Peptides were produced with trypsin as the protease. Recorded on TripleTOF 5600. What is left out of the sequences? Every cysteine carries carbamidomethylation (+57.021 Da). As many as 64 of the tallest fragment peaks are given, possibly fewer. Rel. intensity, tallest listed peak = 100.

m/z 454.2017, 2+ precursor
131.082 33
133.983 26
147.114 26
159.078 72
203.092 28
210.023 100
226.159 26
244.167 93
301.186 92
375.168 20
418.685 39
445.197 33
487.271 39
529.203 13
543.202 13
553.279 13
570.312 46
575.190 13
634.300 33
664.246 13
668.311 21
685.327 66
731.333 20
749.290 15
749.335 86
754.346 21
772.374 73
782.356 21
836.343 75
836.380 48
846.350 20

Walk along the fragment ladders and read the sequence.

Precursor: m/z 454.2017; charge: 2+; neutral mass: 906.389 Da.

Beginning at water plus a proton (19.018), read the y ions from the C-terminus:
y1 147.114: +128.096 = K
y2 244.167: +97.053 = P
y3 301.186: +57.019 = G
y4 487.271: +186.085 = W
y5 634.300: +147.029 = M(+15.99)
y6 749.335: +115.035 = D
y7 836.380: +87.045 = S
Gap from the last y ion to MH+: 71.02 = A

b ions in order from the N-terminus, measured from a proton (1.007):
b2 159.078: +158.071 = tentatively A + S, or G + T, order unknown
b ion 664.246: +505.168 = an unresolved gap
(MH+ - H2O) less the final b ion: 225.14 = tentatively K + P, order unknown

The peptide comes out as ASDM[Oxidation]WGPK, calculated mass 906.391 Da.

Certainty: 99%
Marked peaks: 244.167 (y2), 301.186 (y3), 749.335 (y6), 159.078 (b2), 836.380 (y7), 418.685 (y7^2+), 487.271 (y4), 131.082 (a2), 445.197 (precursor-H2O^2+), 634.300 (y5), 147.114 (y1), 731.333 (y6-H2O), 375.168 (y6^2+), 664.246 (b6)